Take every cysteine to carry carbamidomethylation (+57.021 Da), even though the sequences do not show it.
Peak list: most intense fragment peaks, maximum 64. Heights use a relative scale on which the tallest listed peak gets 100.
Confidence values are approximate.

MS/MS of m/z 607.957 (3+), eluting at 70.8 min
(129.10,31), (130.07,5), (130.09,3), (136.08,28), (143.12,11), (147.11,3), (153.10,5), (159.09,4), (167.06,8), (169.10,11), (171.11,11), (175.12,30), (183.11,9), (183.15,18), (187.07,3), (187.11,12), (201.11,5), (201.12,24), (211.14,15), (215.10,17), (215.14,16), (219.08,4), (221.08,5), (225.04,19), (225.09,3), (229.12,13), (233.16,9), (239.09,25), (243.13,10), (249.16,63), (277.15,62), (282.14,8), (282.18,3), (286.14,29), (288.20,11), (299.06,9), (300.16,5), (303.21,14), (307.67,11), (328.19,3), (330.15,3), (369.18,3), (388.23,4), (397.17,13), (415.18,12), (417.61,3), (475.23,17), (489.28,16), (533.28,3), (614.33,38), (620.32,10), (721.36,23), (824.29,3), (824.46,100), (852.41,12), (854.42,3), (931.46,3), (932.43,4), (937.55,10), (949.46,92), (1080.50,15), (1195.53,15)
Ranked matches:
1. VDIEGLDMPMTMGEKR (prob. 99%)
Mods: none | Molecular formula: C75H128N20O26S3 | Monoisotopic mass: 1820.8471 Da | Matched intensity: 35% | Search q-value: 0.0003 | Protein match: Uncharacterized protein (DPMN_118122, A0A9D4JN80) | Organism: Dreissena polymorpha
Peak identities:
y_1 175.12
y_2 303.21
y_4 489.28
y_5 620.32
y_6 721.36
y_7 852.41
y_8 949.46
y_8(2+) 475.23
y_9 1080.50
y_10 1195.53
b_2 215.10
b_3 328.19
y_8-H2O 931.46
y_8-NH3 932.43
a_2 187.11
internal IEG-H2O 282.14
internal GLD 286.14
internal IEG 300.16
internal PMT 330.15
internal DIEG 415.18

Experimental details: Sampled organism(s): Dreissena polymorpha. Digestion enzyme: trypsin. Spectrometer: Q Exactive HF.